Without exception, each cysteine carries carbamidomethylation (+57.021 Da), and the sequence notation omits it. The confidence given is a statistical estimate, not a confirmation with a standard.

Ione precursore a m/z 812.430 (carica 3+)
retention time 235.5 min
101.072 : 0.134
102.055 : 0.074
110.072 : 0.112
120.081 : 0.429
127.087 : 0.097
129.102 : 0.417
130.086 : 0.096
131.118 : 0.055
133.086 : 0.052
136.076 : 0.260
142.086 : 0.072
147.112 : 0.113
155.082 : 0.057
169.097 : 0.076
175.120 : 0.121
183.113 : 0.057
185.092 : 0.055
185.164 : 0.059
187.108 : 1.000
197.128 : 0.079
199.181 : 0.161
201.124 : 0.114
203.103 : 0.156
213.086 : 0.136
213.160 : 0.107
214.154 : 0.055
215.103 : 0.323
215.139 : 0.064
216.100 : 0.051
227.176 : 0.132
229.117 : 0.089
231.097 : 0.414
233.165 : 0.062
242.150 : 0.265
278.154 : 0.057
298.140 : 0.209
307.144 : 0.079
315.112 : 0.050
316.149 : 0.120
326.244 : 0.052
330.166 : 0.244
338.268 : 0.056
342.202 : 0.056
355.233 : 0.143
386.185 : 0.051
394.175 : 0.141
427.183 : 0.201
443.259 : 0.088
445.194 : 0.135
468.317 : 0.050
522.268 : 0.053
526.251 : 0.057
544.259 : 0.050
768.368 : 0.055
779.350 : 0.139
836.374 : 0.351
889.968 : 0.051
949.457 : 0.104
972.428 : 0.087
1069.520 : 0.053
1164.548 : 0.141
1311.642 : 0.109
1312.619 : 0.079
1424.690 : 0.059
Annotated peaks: y1 +K at 147.112, y2 +C at 307.144, y3 +S at 394.175, y4 +K at 522.268, y6 +PC at 779.350, y7 +G at 836.374, y8 +I at 949.457, y10 +SQ at 1164.548, y12 +LF at 1424.690, y15^2 +ILQ at 889.968, b2 +DV at 215.103, b3 +T at 316.149, b4 +E at 445.194, b5 +V at 544.259, y1-18 at 129.102, y1-17 at 130.086, y13-17^2 at 768.368, b3-18 at 298.140, b4-18 at 427.183, b5-18 at 526.251, a2 at 187.108, int. GP-28 at 127.087, int. GP at 155.082, int. VT-18 at 183.113, int. VL-28 at 185.164, int. LI-28 at 199.181, int. VT at 201.124, int. TE-28 at 203.103, int. TE-18 at 213.086, int. VL at 213.160, int. LQ-28 at 214.154, int. SQ at 216.100, int. LI at 227.176, int. EV at 229.117, int. TE at 231.097, int. LQ at 242.150, int. GPC at 315.112, int. VLI at 326.244, int. VTE at 330.166, int. EVL at 342.202, int. ILQ at 355.233, int. PCK at 386.185, int. LILQ at 468.317, imm(Q) at 101.072, imm(E) at 102.055, imm(F) at 120.081
Ranking:
* DVTEVLILQLFSQIGPCKSCK: 0.99
Mods: only the fixed ones | Molecular formula: C107H179N27O33S2 | Explained intensity: 82% | Protein's organism: Homo sapiens | Precursor neutral mass: 2434.268 Da

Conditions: Sample origin: Homo sapiens. Sample conditions: material: peripheral blood mononuclear cells; treatment: inflammatory stimulation; extract: nuclear proteins; method: Q Exactive LC-MS/MS. Proteolysis was carried out with trypsin. Which fragmentation method? HCD.